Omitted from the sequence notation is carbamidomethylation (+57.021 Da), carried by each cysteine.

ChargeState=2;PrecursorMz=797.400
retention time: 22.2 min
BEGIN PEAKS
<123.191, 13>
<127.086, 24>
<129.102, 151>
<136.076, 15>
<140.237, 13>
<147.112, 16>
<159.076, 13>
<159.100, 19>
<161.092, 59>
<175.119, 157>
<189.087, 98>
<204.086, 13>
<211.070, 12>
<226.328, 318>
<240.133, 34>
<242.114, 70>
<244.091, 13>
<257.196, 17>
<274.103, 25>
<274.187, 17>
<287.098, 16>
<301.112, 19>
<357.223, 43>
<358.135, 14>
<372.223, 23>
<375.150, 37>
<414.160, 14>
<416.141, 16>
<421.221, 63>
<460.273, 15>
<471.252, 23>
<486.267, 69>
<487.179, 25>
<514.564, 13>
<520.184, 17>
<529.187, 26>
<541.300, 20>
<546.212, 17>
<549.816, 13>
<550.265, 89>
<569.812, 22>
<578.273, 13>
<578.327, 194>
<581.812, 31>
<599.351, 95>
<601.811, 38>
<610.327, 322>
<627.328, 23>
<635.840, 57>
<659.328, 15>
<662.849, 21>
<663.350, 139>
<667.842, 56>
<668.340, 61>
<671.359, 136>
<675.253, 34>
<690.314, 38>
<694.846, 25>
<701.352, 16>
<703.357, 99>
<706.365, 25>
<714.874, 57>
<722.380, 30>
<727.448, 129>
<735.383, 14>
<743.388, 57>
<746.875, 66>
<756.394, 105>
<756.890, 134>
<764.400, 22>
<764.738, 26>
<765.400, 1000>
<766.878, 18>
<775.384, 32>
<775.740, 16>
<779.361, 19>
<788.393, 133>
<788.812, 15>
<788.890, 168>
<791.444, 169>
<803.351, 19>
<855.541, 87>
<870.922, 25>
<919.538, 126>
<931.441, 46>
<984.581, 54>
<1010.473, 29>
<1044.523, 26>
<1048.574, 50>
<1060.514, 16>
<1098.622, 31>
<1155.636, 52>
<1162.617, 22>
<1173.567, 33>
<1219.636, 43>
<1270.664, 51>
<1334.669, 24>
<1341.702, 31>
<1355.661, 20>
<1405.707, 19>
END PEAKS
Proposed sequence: TSADGNEKKIEM(+15.99)VR
Confidence: 99%
PTMs: oxidation on M12; Explained intensity: 74%; Bonds covered: 13 of 13; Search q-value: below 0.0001; From protein: 14-3-3 protein gamma (Ywhag, P61983); Position in protein: 70-83; Species: Rattus norvegicus; Measured neutral mass: 1592.785 Da; Stretches of unproven order: none
Explained peaks: 765.40 -> precursor-CH4SO^2+ | 610.33 -> y10^2+ | 578.33 -> y10-CH4SO^2+ | 791.44 -> y6 | 788.89 -> precursor-NH3^2+ | 175.12 -> y1 | 663.35 -> y5 | 671.36 -> y12-CH4SO^2+ | 788.39 -> precursor-H2O^2+ | 727.45 -> y6-CH4SO | 919.54 -> y7 | 703.36 -> y12^2+ | 189.09 -> b2 | 599.35 -> y5-CH4SO | 550.27 -> y4 | 855.54 -> y7-CH4SO | 242.11 -> b3-H2O | 486.27 -> y4-CH4SO | 746.88 -> y13^2+ | 421.22 -> y3 | 668.34 -> y11^2+ iso1 | 161.09 -> a2 | 714.87 -> y13-CH4SO^2+ | 635.84 -> y11-CH4SO^2+ | 667.84 -> y11^2+ | 984.58 -> y8-CH4SO | 1270.66 -> y11-CH4SO | 1048.57 -> y8 | 931.44 -> b9 | 357.22 -> y3-CH4SO | 1219.64 -> y10 | 601.81 -> y10-NH3^2+ | 375.15 -> b4 | 675.25 -> b7 | 1173.57 -> b11 | 1341.70 -> y12-CH4SO | 1098.62 -> y9-CH4SO | 581.81 -> y9^2+ | 529.19 -> b6-NH3 | 1044.52 -> b10 | 694.85 -> y12-NH3^2+ | 274.10 -> internal SAD | 1334.67 -> y11 | 1162.62 -> y9 | 803.35 -> b8 | 1405.71 -> y12 | 301.11 -> internal GNE | 274.19 -> y2 | 546.21 -> b6 | 287.10 -> internal DGN | 416.14 -> internal DGNE | 659.33 -> y11-NH3^2+ | 460.27 -> y7^2+ | 358.14 -> internal ADGN | 414.16 -> b5-H2O | 549.82 -> y9-CH4SO^2+ | 244.09 -> internal ADG

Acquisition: Sample origin: Rattus norvegicus. The digestion used trypsin. The instrument in this experiment was Orbitrap Exploris 480.